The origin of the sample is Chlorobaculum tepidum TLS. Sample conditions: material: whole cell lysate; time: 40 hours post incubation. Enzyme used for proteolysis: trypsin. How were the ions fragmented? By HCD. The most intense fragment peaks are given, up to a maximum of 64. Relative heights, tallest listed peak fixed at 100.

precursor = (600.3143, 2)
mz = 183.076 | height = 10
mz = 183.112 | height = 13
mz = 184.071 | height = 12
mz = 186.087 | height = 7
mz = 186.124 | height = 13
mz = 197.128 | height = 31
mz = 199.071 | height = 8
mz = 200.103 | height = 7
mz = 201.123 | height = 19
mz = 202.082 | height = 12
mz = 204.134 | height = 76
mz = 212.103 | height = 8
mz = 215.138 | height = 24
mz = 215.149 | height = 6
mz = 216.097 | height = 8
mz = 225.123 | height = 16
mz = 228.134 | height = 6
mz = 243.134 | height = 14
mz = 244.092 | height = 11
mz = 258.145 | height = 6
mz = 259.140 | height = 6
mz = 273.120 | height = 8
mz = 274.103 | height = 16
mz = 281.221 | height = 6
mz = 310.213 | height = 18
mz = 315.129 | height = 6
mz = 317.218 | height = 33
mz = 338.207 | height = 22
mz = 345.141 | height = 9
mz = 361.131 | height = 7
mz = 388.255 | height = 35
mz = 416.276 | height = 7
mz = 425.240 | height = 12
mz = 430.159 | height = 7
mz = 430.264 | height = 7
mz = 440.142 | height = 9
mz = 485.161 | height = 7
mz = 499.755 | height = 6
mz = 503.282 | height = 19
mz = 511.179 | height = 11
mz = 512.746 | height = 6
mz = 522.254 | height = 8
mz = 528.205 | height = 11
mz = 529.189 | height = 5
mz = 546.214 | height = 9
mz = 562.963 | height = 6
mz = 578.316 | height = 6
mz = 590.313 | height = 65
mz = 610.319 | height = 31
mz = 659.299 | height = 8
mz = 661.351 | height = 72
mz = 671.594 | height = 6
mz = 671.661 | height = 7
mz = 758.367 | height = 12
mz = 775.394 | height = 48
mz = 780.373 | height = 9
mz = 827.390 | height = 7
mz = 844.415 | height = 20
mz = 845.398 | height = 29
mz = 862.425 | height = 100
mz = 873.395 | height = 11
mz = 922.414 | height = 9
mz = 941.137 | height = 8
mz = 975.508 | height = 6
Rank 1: [Glu->pyro-Glu]-ELISNASDALGK
Match confidence: 0.75
Neutral mass: 1198.614 Da
Peak assignments: 204.134 is y2; 317.218 is y3; 388.255 is y4; 503.282 is y5; 590.313 is y6; 661.351 is y7; 775.394 is y8; 862.425 is y9; 975.508 is y10; 225.123 is b2; 338.207 is b3; 425.240 is b4; 610.319 is b6; 186.124 is y2-H2O; 758.367 is y8-NH3; 844.415 is y9-H2O; 845.398 is y9-NH3; 522.254 is b5-NH3; 197.128 is a2; 310.213 is a3; 183.112 is int. IS-H2O; 184.071 is int. SN-H2O; 186.087 is int. NA; 201.123 is int. IS; 202.082 is int. SN; 273.120 is int. SNA; 274.103 is int. ASD; 345.141 is int. ASDA